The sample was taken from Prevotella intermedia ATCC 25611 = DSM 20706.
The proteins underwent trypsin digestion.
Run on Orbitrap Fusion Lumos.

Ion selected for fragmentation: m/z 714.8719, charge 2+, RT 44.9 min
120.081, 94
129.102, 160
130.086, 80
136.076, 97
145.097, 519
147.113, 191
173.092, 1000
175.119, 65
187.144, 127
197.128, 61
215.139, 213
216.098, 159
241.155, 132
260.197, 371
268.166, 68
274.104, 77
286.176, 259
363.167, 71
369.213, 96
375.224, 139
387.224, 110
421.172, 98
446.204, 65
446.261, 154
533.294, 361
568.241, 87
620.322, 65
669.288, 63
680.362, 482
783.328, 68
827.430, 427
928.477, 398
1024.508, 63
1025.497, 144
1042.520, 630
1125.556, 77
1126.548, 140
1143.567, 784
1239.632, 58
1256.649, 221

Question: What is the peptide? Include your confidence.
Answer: TALTNTFFSADIK
Match confidence: very high

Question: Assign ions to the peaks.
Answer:
120.08 → imm. F
129.10 → y1-H2O
130.09 → y1-NH3
145.10 → a2
147.11 → y1
173.09 → b2
187.14 → internal-LT-CO
197.13 → internal-LT-H2O
215.14 → internal-LT
216.10 → internal-TN
260.20 → y2
268.17 → b3-H2O
274.10 → internal-SAD
286.18 → b3
363.17 → internal-NTF
369.21 → b4-H2O
375.22 → y3
387.22 → b4
421.17 → internal-FSAD
446.26 → y4
533.29 → y5
620.32 → y11-NH3++
680.36 → y6
827.43 → y7
928.48 → y8
1024.51 → y9-H2O
1025.50 → y9-NH3
1042.52 → y9
1125.56 → y10-H2O
1126.55 → y10-NH3
1143.57 → y10
1239.63 → y11-NH3
1256.65 → y11

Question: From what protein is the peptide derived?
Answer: Uncharacterized protein (CUB97_09345, A0A2M8MB78), residues 71 to 83.